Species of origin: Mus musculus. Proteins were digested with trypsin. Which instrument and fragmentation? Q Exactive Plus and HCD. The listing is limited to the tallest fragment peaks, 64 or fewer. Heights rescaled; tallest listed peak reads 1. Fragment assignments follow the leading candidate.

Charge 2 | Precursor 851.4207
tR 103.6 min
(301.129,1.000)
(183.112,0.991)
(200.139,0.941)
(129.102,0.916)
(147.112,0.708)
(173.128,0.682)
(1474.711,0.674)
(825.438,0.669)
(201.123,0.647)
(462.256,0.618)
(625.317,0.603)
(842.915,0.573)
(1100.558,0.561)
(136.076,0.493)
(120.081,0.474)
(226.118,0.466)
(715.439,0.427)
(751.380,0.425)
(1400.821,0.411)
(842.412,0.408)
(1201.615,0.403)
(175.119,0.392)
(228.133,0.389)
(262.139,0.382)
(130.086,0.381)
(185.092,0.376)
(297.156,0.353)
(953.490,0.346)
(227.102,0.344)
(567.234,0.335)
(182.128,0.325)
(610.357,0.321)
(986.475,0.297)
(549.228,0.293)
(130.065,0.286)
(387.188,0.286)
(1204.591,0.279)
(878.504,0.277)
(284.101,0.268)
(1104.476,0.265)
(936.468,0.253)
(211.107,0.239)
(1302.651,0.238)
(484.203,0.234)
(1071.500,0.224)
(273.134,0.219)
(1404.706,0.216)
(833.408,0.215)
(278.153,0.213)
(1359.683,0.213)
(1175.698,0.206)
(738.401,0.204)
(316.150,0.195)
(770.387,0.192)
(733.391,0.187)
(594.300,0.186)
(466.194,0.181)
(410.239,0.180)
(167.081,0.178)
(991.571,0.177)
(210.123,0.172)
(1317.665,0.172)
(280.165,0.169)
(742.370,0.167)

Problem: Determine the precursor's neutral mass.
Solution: 1700.827 Da, i.e. (m/z − 1.00728) × 2.

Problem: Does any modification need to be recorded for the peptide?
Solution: No modifications to list.

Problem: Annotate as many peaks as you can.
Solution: [(147.112, "y1"), (262.139, "y2"), (462.256, "y4"), (625.317, "y5"), (738.401, "y6"), (825.438, "y7"), (953.490, "y8"), (1100.558, "y9"), (1201.615, "y10"), (1302.651, "y11"), (1359.683, "y12"), (1474.711, "y13"), (228.133, "b2"), (129.102, "y1-H2O"), (130.086, "y1-NH3"), (936.468, "y8-NH3"), (210.123, "b2-H2O"), (211.107, "b2-NH3"), (484.203, "b5-NH3"), (200.139, "a2"), (842.412, "precursor-H2O(2+)"), (842.915, "precursor-NH3(2+)"), (173.128, "internal SI-CO"), (183.112, "internal SI-H2O"), (201.123, "internal SI"), (316.150, "internal SLD"), (120.081, "imm. F"), (136.076, "imm. Y")]

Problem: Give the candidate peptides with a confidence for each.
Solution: QVDGTTFQSIYSLDK (confident, 99%)